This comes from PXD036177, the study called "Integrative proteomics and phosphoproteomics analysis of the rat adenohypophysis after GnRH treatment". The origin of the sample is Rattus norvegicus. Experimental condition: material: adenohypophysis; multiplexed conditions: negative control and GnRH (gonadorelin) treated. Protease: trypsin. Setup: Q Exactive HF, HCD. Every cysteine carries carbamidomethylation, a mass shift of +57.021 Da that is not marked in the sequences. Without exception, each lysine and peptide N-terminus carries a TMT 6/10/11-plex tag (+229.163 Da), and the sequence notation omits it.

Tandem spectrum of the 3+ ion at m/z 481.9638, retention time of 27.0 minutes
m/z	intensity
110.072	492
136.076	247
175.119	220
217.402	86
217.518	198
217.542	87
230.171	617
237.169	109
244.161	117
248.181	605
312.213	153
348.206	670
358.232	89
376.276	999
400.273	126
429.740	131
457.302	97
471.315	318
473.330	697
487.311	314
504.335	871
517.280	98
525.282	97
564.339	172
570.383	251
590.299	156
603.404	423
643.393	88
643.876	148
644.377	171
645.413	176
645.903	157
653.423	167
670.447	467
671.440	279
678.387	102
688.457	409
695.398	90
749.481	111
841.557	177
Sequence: RPPDYIPK
Confidence in the match: highly likely, 95%
PTMs: only the fixed ones | Monoisotopic mass: 1442.8651 Da | Precursor mass error: +3.1 ppm | Bond coverage: 4 of 7 | Precursor neutral mass: 1442.870 Da | Order taken from the database: R1-D4
Assignments: y(1) = 376.276, y(2) = 473.330, y(2)^2 = 237.169, y(4) = 749.481, b(4) = 695.398, b(4)^2 = 348.206, b(5)^2 = 429.740, b(4)-NH3 = 678.387, imm. Y = 136.076, tag ion = 230.171